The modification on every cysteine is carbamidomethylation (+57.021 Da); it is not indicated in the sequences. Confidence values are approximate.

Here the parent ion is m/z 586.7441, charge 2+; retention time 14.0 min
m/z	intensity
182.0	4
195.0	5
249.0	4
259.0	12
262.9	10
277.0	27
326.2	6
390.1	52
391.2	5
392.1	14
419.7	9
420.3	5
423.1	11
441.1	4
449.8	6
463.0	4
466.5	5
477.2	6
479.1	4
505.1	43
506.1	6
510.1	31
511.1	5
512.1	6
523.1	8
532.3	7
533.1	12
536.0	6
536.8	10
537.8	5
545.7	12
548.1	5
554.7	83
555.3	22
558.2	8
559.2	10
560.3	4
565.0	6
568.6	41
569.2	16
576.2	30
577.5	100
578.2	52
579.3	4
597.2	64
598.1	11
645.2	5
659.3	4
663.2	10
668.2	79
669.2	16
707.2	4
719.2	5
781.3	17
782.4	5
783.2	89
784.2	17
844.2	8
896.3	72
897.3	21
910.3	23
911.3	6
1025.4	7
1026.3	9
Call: EM(ox)WISSFEQ
Match probability: 85%
Also possible: EM(ox)IWSSFEQ (5%)
The peaks leave doubt about the order of one residue pair.
Modified residues: oxidation on M2
Matched intensity: 34%
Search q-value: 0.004
Order not fixed by the main ion series: E1-M2, F7-E8
Assignments for the first candidate:
m/z 249.0: a2
m/z 259.0: b2-H2O or y2-NH3
m/z 277.0: b2
m/z 423.1: y3
m/z 463.0: b3
m/z 510.1: y4
m/z 511.1: y4 isotope
m/z 558.2: b4-H2O
m/z 576.2: b4
m/z 577.5: precursor-H2O++
m/z 597.2: y5
m/z 598.1: y5 isotope
m/z 645.2: b5-H2O
m/z 663.2: b5
m/z 896.3: y7
m/z 1025.4: y8-H2O
m/z 1026.3: b8

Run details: Sample conditions: run type: standard; material: synthetic tryptic peptide pool. Spectra were acquired by CID fragmentation; the instrument was Orbitrap Fusion ETD. MS2 resolution: low (0.5 m/z tolerance). These are synthetic peptides, not a digest.